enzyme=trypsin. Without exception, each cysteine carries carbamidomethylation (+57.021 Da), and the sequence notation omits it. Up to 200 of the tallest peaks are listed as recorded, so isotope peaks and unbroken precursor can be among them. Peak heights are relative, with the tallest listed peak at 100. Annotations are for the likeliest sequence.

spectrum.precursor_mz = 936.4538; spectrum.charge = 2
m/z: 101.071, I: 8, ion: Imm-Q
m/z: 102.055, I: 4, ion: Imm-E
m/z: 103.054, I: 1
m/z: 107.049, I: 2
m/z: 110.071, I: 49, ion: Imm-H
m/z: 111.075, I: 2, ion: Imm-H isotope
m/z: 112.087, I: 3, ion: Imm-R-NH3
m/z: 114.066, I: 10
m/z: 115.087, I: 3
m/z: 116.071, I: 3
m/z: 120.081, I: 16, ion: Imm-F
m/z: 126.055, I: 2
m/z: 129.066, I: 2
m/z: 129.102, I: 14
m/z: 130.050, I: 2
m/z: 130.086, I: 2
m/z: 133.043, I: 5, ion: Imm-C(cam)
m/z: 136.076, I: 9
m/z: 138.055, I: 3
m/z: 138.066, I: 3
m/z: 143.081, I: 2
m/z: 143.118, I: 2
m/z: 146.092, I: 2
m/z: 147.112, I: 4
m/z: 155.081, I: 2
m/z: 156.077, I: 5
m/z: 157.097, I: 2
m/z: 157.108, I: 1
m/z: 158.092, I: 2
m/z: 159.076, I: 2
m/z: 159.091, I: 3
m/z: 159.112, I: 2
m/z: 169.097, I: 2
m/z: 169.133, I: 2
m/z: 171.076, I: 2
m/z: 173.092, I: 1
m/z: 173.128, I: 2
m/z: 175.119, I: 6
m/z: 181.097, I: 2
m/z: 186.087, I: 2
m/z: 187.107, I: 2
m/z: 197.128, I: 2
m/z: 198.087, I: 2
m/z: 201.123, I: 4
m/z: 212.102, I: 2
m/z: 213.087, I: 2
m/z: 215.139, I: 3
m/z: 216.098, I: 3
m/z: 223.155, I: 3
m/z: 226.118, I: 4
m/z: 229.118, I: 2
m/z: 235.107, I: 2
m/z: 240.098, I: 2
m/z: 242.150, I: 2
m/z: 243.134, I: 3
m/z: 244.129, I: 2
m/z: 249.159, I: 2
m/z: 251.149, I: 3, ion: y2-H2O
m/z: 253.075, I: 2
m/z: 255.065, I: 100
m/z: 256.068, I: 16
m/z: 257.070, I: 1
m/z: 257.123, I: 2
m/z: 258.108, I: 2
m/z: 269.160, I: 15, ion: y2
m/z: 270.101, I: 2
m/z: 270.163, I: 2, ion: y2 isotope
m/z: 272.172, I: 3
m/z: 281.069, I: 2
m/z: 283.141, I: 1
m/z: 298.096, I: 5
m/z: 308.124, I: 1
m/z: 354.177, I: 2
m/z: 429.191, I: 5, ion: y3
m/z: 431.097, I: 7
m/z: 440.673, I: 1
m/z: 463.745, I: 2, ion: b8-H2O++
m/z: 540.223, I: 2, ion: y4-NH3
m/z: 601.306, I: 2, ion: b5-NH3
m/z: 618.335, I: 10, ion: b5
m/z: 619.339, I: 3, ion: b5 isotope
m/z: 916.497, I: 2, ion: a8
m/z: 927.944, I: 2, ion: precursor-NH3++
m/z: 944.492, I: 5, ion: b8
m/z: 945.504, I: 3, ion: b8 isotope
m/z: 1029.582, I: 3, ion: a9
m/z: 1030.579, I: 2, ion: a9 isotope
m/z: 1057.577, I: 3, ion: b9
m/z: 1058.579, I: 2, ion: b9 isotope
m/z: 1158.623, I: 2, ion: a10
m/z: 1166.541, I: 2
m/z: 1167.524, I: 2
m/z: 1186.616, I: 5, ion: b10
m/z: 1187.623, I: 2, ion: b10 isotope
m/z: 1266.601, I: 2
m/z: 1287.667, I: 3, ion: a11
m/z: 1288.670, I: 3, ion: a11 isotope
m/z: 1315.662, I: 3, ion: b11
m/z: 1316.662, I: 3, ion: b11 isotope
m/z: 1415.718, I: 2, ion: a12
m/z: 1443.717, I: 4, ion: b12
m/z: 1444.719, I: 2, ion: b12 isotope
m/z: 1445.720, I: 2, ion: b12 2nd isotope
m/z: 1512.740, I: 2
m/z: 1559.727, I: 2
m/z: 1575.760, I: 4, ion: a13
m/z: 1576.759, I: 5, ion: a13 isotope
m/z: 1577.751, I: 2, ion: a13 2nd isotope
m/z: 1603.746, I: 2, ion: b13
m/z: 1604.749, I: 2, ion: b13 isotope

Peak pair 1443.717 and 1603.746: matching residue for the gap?
A residue mass of 160.031, that of cysteine (C) with carbamidomethylation, matches the observed gap of 160.029.

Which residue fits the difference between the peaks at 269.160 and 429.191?
Delta = 160.031; match: cysteine (C) with carbamidomethylation (residue mass 160.031).

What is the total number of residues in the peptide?
Peptide length = 15 residues.

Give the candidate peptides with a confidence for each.
RLSFNPTQLEEQCHI, 0.99

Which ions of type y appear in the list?
y2 and y3.

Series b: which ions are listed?
b5, b8, b9, b10, b11, b12 and b13.

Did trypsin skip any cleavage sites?
1, after R1.